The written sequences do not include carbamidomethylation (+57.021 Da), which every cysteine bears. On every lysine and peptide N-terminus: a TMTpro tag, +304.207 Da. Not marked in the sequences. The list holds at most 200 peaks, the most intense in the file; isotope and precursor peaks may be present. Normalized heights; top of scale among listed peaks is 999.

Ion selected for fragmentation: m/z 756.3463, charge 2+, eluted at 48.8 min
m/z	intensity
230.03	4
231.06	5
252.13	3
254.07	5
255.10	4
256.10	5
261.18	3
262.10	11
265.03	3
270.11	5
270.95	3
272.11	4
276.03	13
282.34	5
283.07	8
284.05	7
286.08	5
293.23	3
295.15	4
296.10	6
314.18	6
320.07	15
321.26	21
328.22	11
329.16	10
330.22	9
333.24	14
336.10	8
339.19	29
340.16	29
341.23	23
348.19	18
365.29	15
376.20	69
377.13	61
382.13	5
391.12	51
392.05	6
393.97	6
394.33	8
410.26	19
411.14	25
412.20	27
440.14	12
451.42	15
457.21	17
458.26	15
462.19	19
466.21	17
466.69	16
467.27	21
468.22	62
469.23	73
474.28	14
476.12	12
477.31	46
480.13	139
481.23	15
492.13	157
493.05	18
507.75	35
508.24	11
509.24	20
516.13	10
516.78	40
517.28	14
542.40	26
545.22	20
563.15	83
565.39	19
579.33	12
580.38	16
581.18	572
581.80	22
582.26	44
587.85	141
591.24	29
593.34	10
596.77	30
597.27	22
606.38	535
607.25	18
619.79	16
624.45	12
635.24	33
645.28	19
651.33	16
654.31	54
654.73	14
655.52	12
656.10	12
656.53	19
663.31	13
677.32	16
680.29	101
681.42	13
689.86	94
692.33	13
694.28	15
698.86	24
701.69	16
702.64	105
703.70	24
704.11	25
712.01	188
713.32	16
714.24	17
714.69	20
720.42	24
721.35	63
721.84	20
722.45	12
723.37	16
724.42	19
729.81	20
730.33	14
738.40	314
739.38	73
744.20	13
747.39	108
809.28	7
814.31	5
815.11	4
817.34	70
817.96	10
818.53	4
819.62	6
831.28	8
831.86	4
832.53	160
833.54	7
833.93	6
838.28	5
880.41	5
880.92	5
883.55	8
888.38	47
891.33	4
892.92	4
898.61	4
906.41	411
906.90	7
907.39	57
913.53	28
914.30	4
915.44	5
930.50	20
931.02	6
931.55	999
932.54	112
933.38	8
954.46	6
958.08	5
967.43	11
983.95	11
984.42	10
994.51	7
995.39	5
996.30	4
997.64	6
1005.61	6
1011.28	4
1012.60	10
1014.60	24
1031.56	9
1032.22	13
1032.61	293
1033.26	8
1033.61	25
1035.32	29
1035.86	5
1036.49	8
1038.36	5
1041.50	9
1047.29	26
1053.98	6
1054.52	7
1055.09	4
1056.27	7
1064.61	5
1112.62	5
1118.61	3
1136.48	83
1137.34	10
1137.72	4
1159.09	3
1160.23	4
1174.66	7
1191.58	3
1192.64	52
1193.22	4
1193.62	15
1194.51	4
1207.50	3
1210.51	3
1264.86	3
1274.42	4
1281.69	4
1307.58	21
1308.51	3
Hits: {"ATEPEVTCDDA": "99%"}
Formula: C55[13C]7H99N13[15N]2O26S; Precursor error: -0.1 ppm; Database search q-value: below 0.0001; Protein: CAIB/BAIF family protein (KY5_0316c, A0A291Q1H5); Protein positions: 396-406; Protein's organism: Streptomyces formicae; Measured neutral mass: 1510.678 Da; Residues the ladder does not order: P4-E5, D10-A11
Peak identities:
ion	m/z
b6	931.55
y5	581.18
b3	606.38
y8	906.41
b7	1032.61
b5	832.53
y4	480.13
b6 iso1	932.54
prec-H2O++	747.39
y6	680.29
y10	1136.48
y5-H2O	563.15
b1	376.20
b8	1192.64
y8-H2O	888.38
b2	477.31
b6-H2O	913.53
b7-H2O	1014.60
b9	1307.58
b3 iso1	607.25
y4 iso1	481.23
y6 iso1	681.42
y10 iso1	1137.34
b5 iso1	833.54
b9 iso1	1308.51

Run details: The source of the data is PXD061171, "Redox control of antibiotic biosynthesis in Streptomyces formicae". Organism of origin: Streptomyces formicae. Conditions of this sample: material: whole-cell biomass; medium: SFM agar; time: 5 days growth. Cleavage enzyme: trypsin. Setup: Orbitrap Eclipse, CID. Expect fragment mass errors of up to 0.5 m/z.